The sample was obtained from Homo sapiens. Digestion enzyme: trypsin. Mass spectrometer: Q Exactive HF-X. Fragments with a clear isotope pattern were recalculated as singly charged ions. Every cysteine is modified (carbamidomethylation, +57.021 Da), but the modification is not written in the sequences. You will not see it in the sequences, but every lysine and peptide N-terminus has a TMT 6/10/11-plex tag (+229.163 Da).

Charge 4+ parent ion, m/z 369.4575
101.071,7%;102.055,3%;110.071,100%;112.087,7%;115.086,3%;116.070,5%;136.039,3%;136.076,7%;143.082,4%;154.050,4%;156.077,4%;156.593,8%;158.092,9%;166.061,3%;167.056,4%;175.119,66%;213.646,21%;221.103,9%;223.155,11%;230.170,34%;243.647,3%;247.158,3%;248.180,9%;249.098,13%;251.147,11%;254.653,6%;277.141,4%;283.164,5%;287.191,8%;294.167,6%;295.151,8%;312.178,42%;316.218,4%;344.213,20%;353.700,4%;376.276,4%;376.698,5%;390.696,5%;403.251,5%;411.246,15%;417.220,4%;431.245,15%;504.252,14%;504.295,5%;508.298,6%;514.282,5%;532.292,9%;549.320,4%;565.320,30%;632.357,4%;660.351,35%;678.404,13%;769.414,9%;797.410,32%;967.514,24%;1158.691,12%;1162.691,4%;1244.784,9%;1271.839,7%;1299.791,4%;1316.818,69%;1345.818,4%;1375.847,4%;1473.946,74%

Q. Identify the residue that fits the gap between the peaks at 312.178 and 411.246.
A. The gap amounts to 99.068; the matching residue is valine (V) at residue mass 99.068.

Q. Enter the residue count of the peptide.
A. The peptide has 11 residues.

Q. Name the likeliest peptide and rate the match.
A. NSTQHLGPVHR
ID confidence: very strong
Not ruled out: none close

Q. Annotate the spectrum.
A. 175.119 y1; 312.178 y2; 156.593 y2²⁺; 411.246 y3; 508.298 y4; 254.653 y4²⁺; 565.320 y5; 283.164 y5²⁺; 678.404 y6; 344.213 b1; 431.245 b2; 532.292 b3; 660.351 b4; 797.410 b5; 967.514 b7; 158.092 y1-NH3; 294.167 y2-H2O; 295.151 y2-NH3; 514.282 b3-H2O; 390.696 b5-NH3²⁺; 316.218 a1; 403.251 a2; 504.295 a3; 632.357 a4; 769.414 a5; 101.071 Imm-Q; 110.071 Imm-H; 112.087 Imm-R-NH3; 230.170 cleaved tag

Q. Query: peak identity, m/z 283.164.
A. The signal at m/z 283.164 is annotated y5²⁺: the last 5 residues (GPVHR), charge 2+.

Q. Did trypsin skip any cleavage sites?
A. Missed sites: 0.